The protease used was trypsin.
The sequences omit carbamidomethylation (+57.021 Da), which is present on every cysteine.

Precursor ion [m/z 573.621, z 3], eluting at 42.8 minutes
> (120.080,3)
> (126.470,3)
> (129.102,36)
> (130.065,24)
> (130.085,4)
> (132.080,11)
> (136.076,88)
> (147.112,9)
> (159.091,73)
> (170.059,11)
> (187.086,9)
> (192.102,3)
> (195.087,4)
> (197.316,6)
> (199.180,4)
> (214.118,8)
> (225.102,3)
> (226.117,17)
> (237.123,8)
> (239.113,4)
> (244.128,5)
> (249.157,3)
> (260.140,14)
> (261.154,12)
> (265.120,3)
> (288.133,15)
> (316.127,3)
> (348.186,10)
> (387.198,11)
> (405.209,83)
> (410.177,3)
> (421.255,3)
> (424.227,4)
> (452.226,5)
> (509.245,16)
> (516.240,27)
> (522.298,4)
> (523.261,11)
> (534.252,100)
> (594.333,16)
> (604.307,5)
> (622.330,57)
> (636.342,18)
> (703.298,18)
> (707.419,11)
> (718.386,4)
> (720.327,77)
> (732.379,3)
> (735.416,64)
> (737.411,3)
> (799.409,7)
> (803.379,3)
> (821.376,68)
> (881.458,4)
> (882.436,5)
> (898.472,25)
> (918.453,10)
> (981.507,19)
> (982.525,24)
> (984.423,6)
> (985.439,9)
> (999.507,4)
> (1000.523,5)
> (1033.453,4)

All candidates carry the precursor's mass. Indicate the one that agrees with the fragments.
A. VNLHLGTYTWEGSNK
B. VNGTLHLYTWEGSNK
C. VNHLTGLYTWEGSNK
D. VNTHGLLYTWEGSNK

VNTHGLLYTWEGSNK, choice D.

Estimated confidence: high
Fragment matches:
534.252: y5
136.076: immonium Y
405.209: y4
720.327: y6
159.091: immonium W
821.376: y7
735.416: b7
622.330: b6
129.102: y1-H2O
516.240: y5-H2O
898.472: b8
981.507: b9-H2O
703.298: y6-NH3
594.333: a6
509.245: b5
288.133: int. TW
260.140: int. TW-CO
261.154: y2
707.419: a7
387.198: y4-H2O
348.186: y3
147.112: y1
237.123: int. YT-CO
214.118: b2
984.423: y8
452.226: b4
244.128: y2-NH3
999.507: b9
881.458: b8-NH3
239.113: int. TH
424.227: a4
718.386: b7-NH3
130.085: y1-NH3
195.087: int. HG
265.120: int. YT
421.255: int. HGLL
410.177: int. NTHG
803.379: y7-H2O
316.127: int. WE